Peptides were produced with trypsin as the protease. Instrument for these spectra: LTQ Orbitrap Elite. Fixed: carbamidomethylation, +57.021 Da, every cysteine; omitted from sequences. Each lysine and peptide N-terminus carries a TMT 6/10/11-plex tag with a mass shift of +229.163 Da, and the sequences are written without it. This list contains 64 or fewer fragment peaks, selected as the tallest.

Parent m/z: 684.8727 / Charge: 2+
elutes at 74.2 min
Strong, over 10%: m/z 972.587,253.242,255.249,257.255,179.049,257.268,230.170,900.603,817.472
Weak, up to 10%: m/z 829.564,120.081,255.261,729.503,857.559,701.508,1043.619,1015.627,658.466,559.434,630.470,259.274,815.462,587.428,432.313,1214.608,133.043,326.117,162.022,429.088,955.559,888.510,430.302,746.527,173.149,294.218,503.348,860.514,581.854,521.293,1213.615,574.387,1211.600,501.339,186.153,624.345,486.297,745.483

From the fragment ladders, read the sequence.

Precursor at m/z 684.8727 and 2+, hence neutral mass 1367.731 Da.

Reading the b ions from the N-terminus, with a proton (1.007) as the start:
b1 587.428: +586.421 = K(+229.16) with the terminal +229.16
b2 658.466: +71.038 = A
b3 729.503: +71.037 = A
b4 857.559: +128.056 = Q
b5 972.587: +115.028 = D
b6 1043.619: +71.032 = A
Going from the last b ion to the whole peptide (MH+ minus water): 307.11 = a gap that may be C(+57.02) + F (this step gives no order)

That gives KAAQDA<307.11>; these steps do not settle the rest.

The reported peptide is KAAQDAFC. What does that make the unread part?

307.11 Da is FC(cam), whose residues add up to 307.099.
Peptide mass: 1367.727 Da (calculated).

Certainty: very high, 99%
Annotated peaks: [(179.049, "y(1)"), (326.117, "y(2)"), (587.428, "b(1)"), (658.466, "b(2)"), (729.503, "b(3)"), (857.559, "b(4)"), (972.587, "b(5)"), (1043.619, "b(6)"), (955.559, "b(5)-NH3"), (559.434, "a(1)"), (630.470, "a(2)"), (701.508, "a(3)"), (829.564, "a(4)"), (1015.627, "a(6)"), (120.081, "F immonium"), (133.043, "C(cam) immonium"), (230.170, "whole tag")]